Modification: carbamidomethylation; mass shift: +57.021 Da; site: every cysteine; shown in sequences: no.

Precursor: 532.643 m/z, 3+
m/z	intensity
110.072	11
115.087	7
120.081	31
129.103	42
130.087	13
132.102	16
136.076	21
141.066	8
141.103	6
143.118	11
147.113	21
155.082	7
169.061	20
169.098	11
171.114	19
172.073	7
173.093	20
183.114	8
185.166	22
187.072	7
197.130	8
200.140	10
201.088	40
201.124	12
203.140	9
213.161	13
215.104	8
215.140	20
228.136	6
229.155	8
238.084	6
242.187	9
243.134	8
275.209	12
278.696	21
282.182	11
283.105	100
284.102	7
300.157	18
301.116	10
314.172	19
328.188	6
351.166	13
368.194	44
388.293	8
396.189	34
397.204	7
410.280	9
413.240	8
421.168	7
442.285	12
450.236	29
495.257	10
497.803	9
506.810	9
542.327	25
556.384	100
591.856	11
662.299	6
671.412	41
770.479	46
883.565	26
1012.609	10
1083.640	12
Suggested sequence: EGNLVAEIVDPALKK
How sure: secure, 99%
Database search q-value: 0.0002
Protein: Actin-interacting protein 1 (NEMVEDRAFT_v1g164461, A7RZB4)
Location: 221-235
Order not shown by the fragments: E1-G2, P11-A12
Peak identities:
110.072	11	unknown
115.087	7	unknown
120.081	31	unknown
129.103	42	y1-H2O
130.087	13	y1-NH3
132.102	16	unknown
136.076	21	unknown
141.066	8	unknown
141.103	6	PA-CO internal
143.118	11	VA-CO internal
147.113	21	y1
155.082	7	unknown
169.061	20	b2-H2O
169.098	11	PA internal
171.114	19	VA internal
172.073	7	GN internal
173.093	20	AE-CO internal
183.114	8	unknown
185.166	22	LV-CO internal
187.072	7	b2
197.130	8	unknown
200.140	10	NL-CO internal
201.088	40	AE internal
201.124	12	unknown
203.140	9	unknown
213.161	13	LV internal
215.104	8	VD internal
215.140	20	EI-CO internal
228.136	6	NL internal
229.155	8	unknown
238.084	6	unknown
242.187	9	LK internal
243.134	8	EI internal
275.209	12	y2
278.696	21	y5 2+
282.182	11	PAL internal
283.105	100	b3-H2O
284.102	7	unknown
300.157	18	VAE internal
301.116	10	b3
314.172	19	AEI internal
328.188	6	IVD internal
351.166	13	unknown
368.194	44	unknown
388.293	8	y3
396.189	34	b4-H2O
397.204	7	unknown
410.280	9	PALK internal
413.240	8	LVAE internal
421.168	7	unknown
442.285	12	y8 2+
450.236	29	unknown
495.257	10	b5-H2O
497.803	9	y9-H2O 2+
506.810	9	y9 2+
542.327	25	y10 2+
556.384	100	y5
591.856	11	y11 2+
662.299	6	unknown
671.412	41	y6
770.479	46	y7
883.565	26	y8
1012.609	10	y9
1083.640	12	y10

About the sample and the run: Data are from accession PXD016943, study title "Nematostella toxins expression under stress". The analysed material came from Nematostella vectensis. The study asks how abiotic stress affects venom (toxin) production in the sea anemone Nematostella vectensis from populations along a latitudinal cline. For proteomics, female polyps from a Massachusetts and a North Carolina population were exposed to a combined stress (heat, salinity, UV) or kept at control conditions, and their proteomes were compared by label-free quantification, with control and stress samples run in pairs and technical triplicates. Recorded for this sample: material: whole polyps (3 females pooled); strain: North Carolina population; treatment: control (20 °C, normal conditions). The proteins had been digested by trypsin. MS/MS on Q Exactive, fragmentation by HCD.